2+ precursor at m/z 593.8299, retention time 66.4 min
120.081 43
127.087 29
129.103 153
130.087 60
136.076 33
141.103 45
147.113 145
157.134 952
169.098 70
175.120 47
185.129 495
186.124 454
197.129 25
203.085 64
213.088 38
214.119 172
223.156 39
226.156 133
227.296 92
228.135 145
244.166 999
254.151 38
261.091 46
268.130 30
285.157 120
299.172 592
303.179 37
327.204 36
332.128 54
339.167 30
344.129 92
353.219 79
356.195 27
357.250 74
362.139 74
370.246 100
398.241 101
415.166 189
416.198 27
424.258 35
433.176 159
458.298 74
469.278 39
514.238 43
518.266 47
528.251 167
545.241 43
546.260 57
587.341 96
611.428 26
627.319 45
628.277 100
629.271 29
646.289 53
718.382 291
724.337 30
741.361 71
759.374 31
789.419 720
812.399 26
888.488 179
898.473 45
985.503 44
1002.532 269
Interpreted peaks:
147.11 y1 +K
244.17 y2 +P
357.25 y3 +I
458.30 y4 +T
587.34 y5 +E
718.38 y6 +M
789.42 y7 +A
888.49 y8 +V
1002.53 y9 +N
185.13 b2 +AL
299.17 b3 +N
398.24 b4 +V
469.28 b5 +A
129.10 y1-H2O
130.09 y1-NH3
226.16 y2-H2O
985.50 y9-NH3
812.40 b8-H2O
157.13 a2
370.25 a4
186.12 int. NV-CO
203.09 int. AM
214.12 int. NV
228.14 int. LN
261.09 int. ME
285.16 int. NVA
327.20 int. LNV
332.13 int. AME
344.13 int. MET-H2O
362.14 int. MET
416.20 int. NVAM
433.18 int. AMET
Ranked matches:
#1 ALNVAMETIPK | 0.99
Mods: none
Molecular formula: C52H91N13O16S
Calculated monoisotopic mass: 1185.6427 Da
Matched intensity: 80%
Bonds covered: 9 of 10
Neutral mass: 1185.645 Da

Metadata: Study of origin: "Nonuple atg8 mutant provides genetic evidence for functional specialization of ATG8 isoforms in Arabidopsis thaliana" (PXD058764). Sample species: Arabidopsis thaliana. Experimental condition: strain: Col-0; material: seedlings, 7-day-old; extract: streptavidin pull-down of biotinylated proteins, on-bead trypsin digest. Proteins were digested with trypsin. Setup: Orbitrap Exploris 480, HCD.